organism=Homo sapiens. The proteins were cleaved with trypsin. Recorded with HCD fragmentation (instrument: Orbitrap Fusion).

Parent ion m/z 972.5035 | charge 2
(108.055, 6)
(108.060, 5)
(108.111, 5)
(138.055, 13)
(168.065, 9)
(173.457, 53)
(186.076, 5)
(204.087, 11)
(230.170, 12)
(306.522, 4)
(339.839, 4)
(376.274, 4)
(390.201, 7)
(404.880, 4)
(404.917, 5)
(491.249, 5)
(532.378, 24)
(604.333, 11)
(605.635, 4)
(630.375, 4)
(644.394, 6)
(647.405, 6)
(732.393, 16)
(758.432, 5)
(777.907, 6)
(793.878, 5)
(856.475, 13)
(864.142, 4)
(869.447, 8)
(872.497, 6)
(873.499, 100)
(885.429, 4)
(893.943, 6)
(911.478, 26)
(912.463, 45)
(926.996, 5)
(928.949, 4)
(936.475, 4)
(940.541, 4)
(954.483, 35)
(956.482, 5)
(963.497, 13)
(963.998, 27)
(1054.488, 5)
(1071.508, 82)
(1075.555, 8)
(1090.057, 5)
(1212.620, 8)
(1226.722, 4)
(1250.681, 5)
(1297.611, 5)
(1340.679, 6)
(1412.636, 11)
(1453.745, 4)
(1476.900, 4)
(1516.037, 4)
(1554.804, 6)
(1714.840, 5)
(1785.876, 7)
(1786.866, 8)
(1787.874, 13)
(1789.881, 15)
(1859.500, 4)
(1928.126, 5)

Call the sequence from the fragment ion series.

The precursor, m/z 972.5035 with charge state 2+, has neutral mass 1942.992 Da.

Beginning at water plus a proton (19.018), read the y ions from the C-terminus:
y1 376.274: +357.256 = K(+229.16)
y2 532.378: +156.104 = R
y3 647.405: +115.027 = D
y5 873.499: +226.094 = a gap that may be E + P (this step gives no order)
y7 1075.555: +202.056 = a gap that may be D + S (this step gives no order)
y8 1212.620: +137.065 = H
y9 1340.679: +128.059 = Q
y10 1453.745: +113.066 = L/I
y11 1554.804: +101.059 = T
What remains between the final y ion and the whole peptide (MH+)? 389.20 = C(+57.02) with the terminal +229.16

b ladder, read from the N-terminal end, beginning with a proton (1.007):
b1 390.201: +389.194 = C(+57.02) with the terminal +229.16
b2 491.249: +101.048 = T
b3 604.333: +113.084 = L/I
b4 732.393: +128.060 = Q
b5 869.447: +137.054 = H
b6 956.482: +87.035 = S
b7 1071.508: +115.026 = D
b9 1297.611: +226.103 = a gap that may be E + P (this step gives no order)
b10 1412.636: +115.025 = D
From: last b ion; to: whole peptide (MH+ - H2O); difference: 513.35 = a gap that may be K(+229.16) + R (this step gives no order)

Together the steps give [TMT6plex]-C[Carbamidomethyl]TLQHSD<226.103>DRK[TMT6plex], with each open stretch written as its mass. Read L as L or I.

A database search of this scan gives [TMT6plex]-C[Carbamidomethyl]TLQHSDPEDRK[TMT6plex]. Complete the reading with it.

PE accounts for the 226.103 gap (calc. 226.095).
Peptide mass: 1942.994 Da (calculated).

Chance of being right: 99%
Labelled peaks: 230.17 [intact tag]; 376.27 [y1+]; 390.20 [b1+]; 491.25 [b2+]; 532.38 [y2+]; 604.33 [b3+]; 630.38 [y3-NH3+]; 647.41 [y3+]; 732.39 [b4+]; 758.43 [y4-H2O+]; 777.91 [y11++]; 856.48 [y5-NH3+]; 869.45 [b5+]; 873.50 [y5+]; 956.48 [b6+]; 963.50 [precursor-H2O++]; 964.00 [precursor-NH3++]; 1054.49 [b7-NH3+]; 1071.51 [b7+]; 1075.56 [y7+]; 1212.62 [y8+]; 1297.61 [b9+]; 1340.68 [y9+]; 1412.64 [b10+]; 1453.75 [y10+]; 1554.80 [y11+]